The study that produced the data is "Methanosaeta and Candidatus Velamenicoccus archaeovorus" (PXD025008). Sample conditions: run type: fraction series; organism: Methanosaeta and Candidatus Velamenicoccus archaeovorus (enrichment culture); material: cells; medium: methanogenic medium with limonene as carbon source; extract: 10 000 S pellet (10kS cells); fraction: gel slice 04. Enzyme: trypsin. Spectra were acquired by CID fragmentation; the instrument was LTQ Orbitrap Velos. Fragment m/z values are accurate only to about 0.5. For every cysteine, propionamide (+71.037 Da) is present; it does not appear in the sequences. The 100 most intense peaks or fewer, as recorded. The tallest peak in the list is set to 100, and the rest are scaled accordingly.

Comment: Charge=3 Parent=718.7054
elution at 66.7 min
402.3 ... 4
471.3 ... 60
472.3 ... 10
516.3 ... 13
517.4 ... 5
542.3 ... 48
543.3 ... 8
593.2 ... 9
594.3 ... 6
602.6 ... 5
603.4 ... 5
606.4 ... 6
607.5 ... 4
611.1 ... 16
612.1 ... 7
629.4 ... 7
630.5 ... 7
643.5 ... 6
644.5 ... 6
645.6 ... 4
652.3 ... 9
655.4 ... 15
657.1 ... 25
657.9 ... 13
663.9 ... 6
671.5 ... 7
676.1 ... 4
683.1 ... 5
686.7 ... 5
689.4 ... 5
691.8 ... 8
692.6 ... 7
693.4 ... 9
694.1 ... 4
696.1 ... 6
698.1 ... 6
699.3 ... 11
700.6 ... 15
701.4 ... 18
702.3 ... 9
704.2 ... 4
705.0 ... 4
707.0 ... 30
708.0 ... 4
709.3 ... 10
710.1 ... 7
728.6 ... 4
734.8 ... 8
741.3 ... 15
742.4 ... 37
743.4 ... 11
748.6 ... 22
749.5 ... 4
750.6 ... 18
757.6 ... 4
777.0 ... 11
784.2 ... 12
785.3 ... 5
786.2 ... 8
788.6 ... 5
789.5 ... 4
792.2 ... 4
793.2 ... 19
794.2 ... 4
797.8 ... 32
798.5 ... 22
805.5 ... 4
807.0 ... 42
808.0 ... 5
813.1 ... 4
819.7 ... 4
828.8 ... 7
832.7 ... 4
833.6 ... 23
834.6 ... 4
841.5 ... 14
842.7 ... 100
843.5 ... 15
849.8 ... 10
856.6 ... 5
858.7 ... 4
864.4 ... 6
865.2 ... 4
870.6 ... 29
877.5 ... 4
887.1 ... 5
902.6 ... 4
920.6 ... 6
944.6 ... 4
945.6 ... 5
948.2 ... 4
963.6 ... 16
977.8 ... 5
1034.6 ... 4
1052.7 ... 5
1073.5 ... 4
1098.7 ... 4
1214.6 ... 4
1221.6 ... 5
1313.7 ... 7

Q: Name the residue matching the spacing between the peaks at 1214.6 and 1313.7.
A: Gap: 99.1 | Match: valine (V) | Residue mass: 99.1

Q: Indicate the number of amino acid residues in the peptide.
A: Number of residues: 20.

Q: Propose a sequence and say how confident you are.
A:
#1 VEDIEEIRDDVVSLAPAGAR, 0.99

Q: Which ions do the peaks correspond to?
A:
471.3 → y5
472.3 → y5 iso1
542.3 → y6
543.3 → y6 iso1
655.4 → y7
657.1 → b11 2+
663.9 → y13 2+
707.0 → b12 2+
742.4 → y8
743.4 → y8 iso1
750.6 → b13 2+
797.8 → b14-H2O 2+
807.0 → b14 2+
833.6 → b15-H2O 2+
841.5 → y9
842.7 → b15 2+
849.8 → y16 2+
963.6 → y18 2+
1214.6 → b10
1313.7 → b11

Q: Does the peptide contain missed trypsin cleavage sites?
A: The enzyme failed to cut after R8, giving a count of 1.

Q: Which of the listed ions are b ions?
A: b10, b11, b12, b13, b14 and b15.

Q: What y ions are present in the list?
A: y5, y6, y7, y8, y9, y13, y16 and y18.